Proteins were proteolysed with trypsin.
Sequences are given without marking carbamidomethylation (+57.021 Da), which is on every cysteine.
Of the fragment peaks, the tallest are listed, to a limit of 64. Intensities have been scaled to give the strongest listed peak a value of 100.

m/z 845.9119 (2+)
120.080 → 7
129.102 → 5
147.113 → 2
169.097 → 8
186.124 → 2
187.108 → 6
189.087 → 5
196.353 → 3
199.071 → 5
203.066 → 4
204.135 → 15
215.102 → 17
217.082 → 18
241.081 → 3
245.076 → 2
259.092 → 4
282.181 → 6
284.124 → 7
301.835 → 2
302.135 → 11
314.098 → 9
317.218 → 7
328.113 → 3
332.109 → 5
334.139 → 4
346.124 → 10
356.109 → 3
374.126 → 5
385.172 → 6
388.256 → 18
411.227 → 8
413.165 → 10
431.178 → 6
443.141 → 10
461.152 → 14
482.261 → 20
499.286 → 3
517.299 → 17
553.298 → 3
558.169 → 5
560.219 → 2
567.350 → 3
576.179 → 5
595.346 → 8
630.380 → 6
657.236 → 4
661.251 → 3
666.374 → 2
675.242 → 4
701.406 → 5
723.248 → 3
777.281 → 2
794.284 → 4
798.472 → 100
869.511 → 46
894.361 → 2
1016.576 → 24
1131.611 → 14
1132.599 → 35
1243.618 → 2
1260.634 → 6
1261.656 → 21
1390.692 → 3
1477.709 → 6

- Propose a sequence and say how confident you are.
  VDSEEDFAPAIEALGK
P(correct): 99%

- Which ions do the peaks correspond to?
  {"y1 +K": 147.113, "y2 +G": 204.135, "y3 +L": 317.218, "y4 +A": 388.256, "y5 +E": 517.299, "y6 +I": 630.380, "y8 +PA": 798.472, "y9 +A": 869.511, "y10 +F": 1016.576, "y11 +D": 1131.611, "y12 +E": 1260.634, "b2 +VD": 215.102, "b3 +S": 302.135, "b4 +E": 431.178, "b5 +E": 560.219, "b6 +D": 675.242, "y1-H2O": 129.102, "y2-H2O": 186.124, "y5-H2O": 499.286, "y12-NH3": 1243.618, "b3-H2O": 284.124, "b4-H2O": 413.165, "b6-H2O": 657.236, "a2": 187.108, "internal AP": 169.097, "internal SE-CO": 189.087, "internal SE-H2O": 199.071, "internal DS": 203.066, "internal SE": 217.082, "internal EE-H2O": 241.081, "internal ED": 245.076, "internal EE": 259.092, "internal PAI": 282.181, "internal DSE-H2O": 314.098, "internal SEE-H2O": 328.113, "internal DSE": 332.109, "internal DFA": 334.139, "internal SEE": 346.124, "internal PAIE": 411.227, "internal DSEE": 461.152, "internal PAIEA": 482.261, "internal PAIEAL": 595.346, "imm. F": 120.080}

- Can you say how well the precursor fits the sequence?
  The expected m/z is 845.9121, making the error -0.3 ppm.

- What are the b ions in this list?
  b2, b3, b4, b5 and b6.

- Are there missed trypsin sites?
  No.